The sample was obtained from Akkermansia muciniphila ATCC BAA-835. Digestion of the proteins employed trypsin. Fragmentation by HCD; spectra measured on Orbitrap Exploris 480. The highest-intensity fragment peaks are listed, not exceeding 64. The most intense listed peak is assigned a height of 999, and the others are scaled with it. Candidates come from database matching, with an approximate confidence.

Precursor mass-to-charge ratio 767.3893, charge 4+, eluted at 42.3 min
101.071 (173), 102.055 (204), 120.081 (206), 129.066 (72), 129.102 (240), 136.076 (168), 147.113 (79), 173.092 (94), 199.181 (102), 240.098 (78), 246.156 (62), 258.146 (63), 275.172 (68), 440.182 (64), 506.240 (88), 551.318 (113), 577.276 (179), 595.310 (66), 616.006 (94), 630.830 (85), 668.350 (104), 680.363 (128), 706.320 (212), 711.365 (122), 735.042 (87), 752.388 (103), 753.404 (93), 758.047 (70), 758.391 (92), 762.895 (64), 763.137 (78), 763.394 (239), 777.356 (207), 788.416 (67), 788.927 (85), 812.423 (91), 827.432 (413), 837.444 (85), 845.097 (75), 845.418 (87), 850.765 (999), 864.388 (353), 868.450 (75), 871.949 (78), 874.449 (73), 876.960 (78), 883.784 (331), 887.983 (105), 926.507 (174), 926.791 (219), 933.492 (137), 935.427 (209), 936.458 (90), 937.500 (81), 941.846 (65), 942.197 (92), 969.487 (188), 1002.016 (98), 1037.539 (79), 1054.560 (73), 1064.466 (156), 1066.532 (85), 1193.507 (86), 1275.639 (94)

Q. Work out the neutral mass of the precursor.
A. Result 3065.528 Da; calc: (m/z − 1.00728) × 4.

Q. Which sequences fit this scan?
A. RFNEMERLLAKDGLSLEEASAEAMEAR
P(correct): 90%

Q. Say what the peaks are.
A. 864.39 y8, 706.32 y6, 935.43 y9, 777.36 y7, 120.08 F immonium, 102.06 E immonium, 577.28 y5, 1064.47 y10, 711.37 b18+++, 668.35 b17+++, 752.39 b12++, 1002.02 b17++, 506.24 y4, 735.04 b19+++, 1193.51 y11, 837.44 b14++, 630.83 b10++, 1066.53 b18++, 937.50 b16++, 871.95 b15-H2O++, 595.31 b9++, 258.15 int GLS, 246.16 y2

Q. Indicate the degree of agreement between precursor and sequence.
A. The calculated m/z comes out at 767.3800, for an error of +12.1 ppm.

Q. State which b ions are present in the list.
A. b9, b10, b12, b14, b16, b17, b18 and b19.